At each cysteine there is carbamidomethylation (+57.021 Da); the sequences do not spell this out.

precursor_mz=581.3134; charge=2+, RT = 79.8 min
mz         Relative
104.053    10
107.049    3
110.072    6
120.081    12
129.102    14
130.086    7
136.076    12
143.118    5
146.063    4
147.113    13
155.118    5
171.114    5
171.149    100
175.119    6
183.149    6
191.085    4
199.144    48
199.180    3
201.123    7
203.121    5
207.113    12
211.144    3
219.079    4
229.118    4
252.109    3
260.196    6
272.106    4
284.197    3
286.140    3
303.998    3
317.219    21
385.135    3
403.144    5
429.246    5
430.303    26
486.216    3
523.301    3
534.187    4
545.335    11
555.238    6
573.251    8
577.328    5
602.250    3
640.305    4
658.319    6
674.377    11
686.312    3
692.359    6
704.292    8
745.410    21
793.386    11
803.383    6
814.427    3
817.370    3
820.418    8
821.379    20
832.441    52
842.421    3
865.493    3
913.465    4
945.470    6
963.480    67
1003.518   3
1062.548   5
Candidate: VVMSAEDLGIK (high, 99%)
Modified residues: none | Backbone bonds with an ion: 10 of 10 | Neutral mass: 1160.612 Da
Peak annotations: 147.11 y1; 260.20 y2; 317.22 y3; 430.30 y4; 545.34 y5; 674.38 y6; 745.41 y7; 832.44 y8; 963.48 y9; 1062.55 y10; 199.14 b2; 129.10 y1-H2O; 130.09 y1-NH3; 814.43 y8-H2O; 945.47 y9-H2O; 171.15 a2; 143.12 internal LG-CO; 171.11 internal LG; 191.09 internal MS-CO; 201.12 internal DL-CO; 219.08 internal MS; 229.12 internal DL; 284.20 internal LGI; 286.14 internal DLG; 403.14 internal SAED; 104.05 imm. M

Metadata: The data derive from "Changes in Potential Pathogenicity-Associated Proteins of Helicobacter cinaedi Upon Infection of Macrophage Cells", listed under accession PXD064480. Biological source: Helicobacter cinaedi CCUG 18818 = ATCC BAA-847. Sample conditions: strain: ATCC BAA-847. Proteins were subjected to digestion with trypsin. Instrument: Q Exactive HF.